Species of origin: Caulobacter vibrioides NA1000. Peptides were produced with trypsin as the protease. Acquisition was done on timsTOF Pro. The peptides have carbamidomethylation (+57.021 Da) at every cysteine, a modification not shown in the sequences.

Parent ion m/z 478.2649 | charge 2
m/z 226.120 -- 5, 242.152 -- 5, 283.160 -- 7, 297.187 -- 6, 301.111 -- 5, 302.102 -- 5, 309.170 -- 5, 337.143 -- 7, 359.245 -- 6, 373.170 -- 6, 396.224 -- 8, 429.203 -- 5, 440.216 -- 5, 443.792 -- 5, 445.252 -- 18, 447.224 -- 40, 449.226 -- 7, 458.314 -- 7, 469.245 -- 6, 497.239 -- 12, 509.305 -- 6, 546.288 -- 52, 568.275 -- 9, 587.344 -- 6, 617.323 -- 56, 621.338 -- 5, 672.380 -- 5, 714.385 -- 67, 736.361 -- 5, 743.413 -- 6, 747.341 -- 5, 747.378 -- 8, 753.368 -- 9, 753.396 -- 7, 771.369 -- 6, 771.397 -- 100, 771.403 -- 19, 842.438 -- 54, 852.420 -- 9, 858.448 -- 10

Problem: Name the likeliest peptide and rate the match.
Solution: LAGPAVGDQK
Match confidence: firm

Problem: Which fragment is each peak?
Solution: 771.397 = y8, 714.385 = y7, 617.323 = y6, 842.438 = y9, 546.288 = y5, 447.224 = y4, 568.275 = internal PAVGDQ, 753.396 = y8-H2O, 509.305 = b6, 373.170 = y3-NH3, 226.120 = internal AGP, 440.216 = internal PAVGD, 429.203 = y4-H2O, 309.170 = y6 2+, 242.152 = b3

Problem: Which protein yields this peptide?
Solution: Uncharacterized protein (CCNA_00877, A0A0H3C4U2), residues 135 to 144.

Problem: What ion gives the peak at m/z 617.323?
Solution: m/z 617.323: y6, the last 6 residues (AVGDQK), charge 1+.

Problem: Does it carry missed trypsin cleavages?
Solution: Zero missed sites.